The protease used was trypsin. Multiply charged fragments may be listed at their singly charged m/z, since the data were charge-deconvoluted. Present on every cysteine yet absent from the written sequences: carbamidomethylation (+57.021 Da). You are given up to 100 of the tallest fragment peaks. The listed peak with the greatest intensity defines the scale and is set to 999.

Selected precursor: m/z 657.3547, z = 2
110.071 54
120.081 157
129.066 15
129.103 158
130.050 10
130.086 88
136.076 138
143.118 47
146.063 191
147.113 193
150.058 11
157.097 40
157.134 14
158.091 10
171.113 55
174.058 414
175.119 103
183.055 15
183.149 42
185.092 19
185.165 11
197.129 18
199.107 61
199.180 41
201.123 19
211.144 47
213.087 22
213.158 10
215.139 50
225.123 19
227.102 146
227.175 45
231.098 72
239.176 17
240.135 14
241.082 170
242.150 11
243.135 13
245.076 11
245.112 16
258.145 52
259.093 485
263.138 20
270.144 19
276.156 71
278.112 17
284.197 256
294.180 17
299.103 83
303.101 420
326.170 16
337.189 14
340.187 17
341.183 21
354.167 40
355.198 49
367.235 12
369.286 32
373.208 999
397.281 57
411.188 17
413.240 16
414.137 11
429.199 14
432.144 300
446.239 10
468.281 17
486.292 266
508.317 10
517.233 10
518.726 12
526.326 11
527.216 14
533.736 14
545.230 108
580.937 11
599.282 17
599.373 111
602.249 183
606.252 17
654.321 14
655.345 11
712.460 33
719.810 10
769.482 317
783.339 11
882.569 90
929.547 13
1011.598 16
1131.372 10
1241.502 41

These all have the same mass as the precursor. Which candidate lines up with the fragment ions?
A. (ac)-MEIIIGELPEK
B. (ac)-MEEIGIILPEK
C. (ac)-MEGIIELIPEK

B, (ac)-MEEIGIILPEK. Match counts for b and y ions: 7 for A, 13 for B and 8 for C.

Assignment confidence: 0.99
Ion assignments: y3 at 373.208, int(EE) at 259.093, b2 at 303.101, b1 at 174.058, y7 at 769.482, b3 at 432.144, y4 at 486.292, int(IGI) at 284.197, y1 at 147.113, a1 at 146.063, b5 at 602.249, int(EE-H2O) at 241.082, y1-H2O at 129.103, int(PE) at 227.102, y5 at 599.373, b4 at 545.230, y8 at 882.569, y1-NH3 at 130.086, int(EE-CO) at 231.098, y2 at 276.156, int(PE-CO) at 199.107, int(IGII) at 397.281, int(IG) at 171.113, y2-H2O at 258.145, int(EI-CO) at 215.139, y3-H2O at 355.198, int(IG-CO) at 143.118, int(LP) at 211.144, int(II) at 227.175, int(LP-CO) at 183.149, int(II-CO) at 199.180, y6 at 712.460, int(EI-H2O) at 225.123, y4-H2O at 468.281, int(LPE) at 340.187, int(EIGI) at 413.240, int(EEIG) at 429.199, b4-H2O at 527.216, int(EI) at 243.135, b3-H2O at 414.137, a4 at 517.233